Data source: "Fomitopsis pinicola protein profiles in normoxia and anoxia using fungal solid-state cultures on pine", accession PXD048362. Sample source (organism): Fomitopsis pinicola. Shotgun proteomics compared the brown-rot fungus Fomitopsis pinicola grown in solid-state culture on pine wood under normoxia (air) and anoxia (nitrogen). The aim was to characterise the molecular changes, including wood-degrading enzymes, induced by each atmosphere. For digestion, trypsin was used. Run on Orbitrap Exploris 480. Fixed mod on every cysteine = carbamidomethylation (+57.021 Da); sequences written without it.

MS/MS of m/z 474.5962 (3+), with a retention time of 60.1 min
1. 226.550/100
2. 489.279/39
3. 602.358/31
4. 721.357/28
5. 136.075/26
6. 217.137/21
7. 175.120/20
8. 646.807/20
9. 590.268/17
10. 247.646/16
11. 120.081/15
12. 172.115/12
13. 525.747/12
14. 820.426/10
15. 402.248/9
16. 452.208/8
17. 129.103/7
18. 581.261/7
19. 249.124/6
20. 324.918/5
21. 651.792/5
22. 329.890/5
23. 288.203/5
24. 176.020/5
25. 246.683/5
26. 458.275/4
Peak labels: 136.075 immonium Y | 175.120 y1+ | 288.203 y2+ | 402.248 y3+ | 489.279 y4+ | 602.358 y5+ | 721.357 b6+ | 820.426 b7+
Top candidate: KNIYSDVLSNLR
ID confidence: 0.99
Error: -0.5 ppm
Bond coverage: 6 of 11
Measured neutral mass: 1420.767 Da